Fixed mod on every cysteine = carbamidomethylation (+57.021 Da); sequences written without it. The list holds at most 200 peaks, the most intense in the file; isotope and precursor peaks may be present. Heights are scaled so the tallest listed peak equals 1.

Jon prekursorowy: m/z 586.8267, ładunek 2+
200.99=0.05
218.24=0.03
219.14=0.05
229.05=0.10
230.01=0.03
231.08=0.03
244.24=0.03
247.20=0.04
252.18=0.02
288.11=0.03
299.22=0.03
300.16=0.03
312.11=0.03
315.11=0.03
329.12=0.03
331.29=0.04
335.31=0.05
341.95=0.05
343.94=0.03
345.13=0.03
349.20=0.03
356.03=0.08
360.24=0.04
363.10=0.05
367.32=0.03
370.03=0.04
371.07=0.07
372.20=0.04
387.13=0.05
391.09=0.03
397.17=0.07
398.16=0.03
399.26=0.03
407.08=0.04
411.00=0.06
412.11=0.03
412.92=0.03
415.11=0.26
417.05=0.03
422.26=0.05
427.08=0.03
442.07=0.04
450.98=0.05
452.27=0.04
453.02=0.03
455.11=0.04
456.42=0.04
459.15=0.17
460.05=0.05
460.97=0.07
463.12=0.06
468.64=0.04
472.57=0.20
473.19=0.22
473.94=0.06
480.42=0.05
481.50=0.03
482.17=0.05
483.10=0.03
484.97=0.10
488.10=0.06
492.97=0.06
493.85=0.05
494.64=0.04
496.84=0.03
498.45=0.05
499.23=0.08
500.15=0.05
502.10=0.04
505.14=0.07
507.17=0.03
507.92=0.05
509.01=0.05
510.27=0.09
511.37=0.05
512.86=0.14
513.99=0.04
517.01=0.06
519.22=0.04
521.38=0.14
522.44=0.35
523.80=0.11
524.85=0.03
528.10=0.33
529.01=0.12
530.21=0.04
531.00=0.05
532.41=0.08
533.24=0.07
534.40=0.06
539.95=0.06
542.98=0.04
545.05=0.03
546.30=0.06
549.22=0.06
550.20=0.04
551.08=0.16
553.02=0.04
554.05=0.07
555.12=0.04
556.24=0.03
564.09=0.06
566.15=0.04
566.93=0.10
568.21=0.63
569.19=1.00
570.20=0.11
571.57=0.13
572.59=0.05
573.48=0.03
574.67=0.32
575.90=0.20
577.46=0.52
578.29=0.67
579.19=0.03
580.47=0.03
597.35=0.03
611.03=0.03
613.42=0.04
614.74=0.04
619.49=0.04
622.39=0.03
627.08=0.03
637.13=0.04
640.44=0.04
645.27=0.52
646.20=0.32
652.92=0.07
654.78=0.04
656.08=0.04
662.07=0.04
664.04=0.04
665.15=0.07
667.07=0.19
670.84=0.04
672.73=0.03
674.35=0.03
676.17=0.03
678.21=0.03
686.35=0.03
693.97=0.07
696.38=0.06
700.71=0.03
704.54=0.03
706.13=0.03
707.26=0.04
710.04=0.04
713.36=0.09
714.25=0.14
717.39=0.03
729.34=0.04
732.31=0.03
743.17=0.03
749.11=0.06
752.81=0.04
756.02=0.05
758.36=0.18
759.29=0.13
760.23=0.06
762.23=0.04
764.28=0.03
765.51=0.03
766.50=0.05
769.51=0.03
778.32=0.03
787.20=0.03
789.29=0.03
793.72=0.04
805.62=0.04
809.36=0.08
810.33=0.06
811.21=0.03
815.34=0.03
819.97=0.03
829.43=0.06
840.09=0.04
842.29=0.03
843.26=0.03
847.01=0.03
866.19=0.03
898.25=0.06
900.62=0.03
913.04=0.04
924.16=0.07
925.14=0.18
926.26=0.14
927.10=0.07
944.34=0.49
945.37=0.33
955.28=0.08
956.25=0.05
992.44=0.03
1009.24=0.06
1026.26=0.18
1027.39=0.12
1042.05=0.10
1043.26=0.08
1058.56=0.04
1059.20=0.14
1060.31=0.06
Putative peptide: IDWLWQLAK
Estimated confidence: confident, 99%
PTMs: none
Elemental formula: C58H85N13O13
Explained intensity: 21%
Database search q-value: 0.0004
Protein match: Lipoxygenase (KP509_07G087700, A0A8T2UK21)
Position in protein: 460-468
Neutral mass: 1171.639 Da
Ions assigned: 229.05: b2+, 415.11: b3+, 459.15: y4+, 460.05: y4+ isotope, 473.19: y7++, 528.10: b4+, 529.01: b4+ isotope, 577.46: parent-H2O++, 645.27: y5+, 714.25: b5+, 758.36: y6+, 842.29: b6+, 944.34: y7+, 945.37: y7+ isotope

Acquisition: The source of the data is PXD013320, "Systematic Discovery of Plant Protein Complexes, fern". The sample derives from Ceratopteris richardii. Conditions of this sample: run type: fraction series; material: frond extract; extract: native extract, size exclusion chromatography. Proteins were cut into peptides with trypsin. Instrument: Orbitrap Fusion. Low-resolution MS/MS; allow 0.5 m/z on fragment masses.